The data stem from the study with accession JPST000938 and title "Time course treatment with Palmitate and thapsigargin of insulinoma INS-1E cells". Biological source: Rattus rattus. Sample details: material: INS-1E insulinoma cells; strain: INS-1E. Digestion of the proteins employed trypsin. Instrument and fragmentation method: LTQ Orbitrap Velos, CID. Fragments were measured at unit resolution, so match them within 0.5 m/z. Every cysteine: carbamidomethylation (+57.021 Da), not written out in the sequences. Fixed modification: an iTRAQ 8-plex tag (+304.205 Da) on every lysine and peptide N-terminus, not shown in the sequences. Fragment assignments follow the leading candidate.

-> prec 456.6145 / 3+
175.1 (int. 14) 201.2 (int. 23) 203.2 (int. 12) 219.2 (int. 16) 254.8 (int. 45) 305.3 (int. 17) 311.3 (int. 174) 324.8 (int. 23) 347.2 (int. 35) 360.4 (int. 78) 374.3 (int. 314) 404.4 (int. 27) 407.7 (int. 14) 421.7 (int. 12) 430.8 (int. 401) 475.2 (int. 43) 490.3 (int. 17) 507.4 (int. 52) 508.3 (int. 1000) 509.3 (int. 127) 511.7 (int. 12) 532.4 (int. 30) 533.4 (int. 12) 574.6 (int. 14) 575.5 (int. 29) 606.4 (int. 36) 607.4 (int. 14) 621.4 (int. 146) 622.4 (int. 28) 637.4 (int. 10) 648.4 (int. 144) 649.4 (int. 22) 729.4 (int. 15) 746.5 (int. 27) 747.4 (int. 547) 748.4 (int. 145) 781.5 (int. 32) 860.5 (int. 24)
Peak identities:
m/z 254.8: y2(2+)
m/z 311.3: y3(2+)
m/z 374.3: b4(2+)
m/z 404.4: b1
m/z 430.8: b5(2+)
m/z 508.3: y2
m/z 509.3: y2 M+1
m/z 621.4: y3
m/z 622.4: y3 M+1
m/z 648.4: b3
m/z 649.4: b3 M+1
m/z 747.4: b4
m/z 748.4: b4 M+1
m/z 860.5: b5
Shortlist:
* VEDVLGK, probability 99%
Chemical formula: C47[13C]14H106N14[15N]2O18; Error: -4.7 ppm; Share of listed intensity explained: 84%; Backbone bonds with an ion: 4 of 6; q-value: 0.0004; Precursor neutral mass: 1366.822 Da; Order not shown by the fragments: E2-D3, G6-K7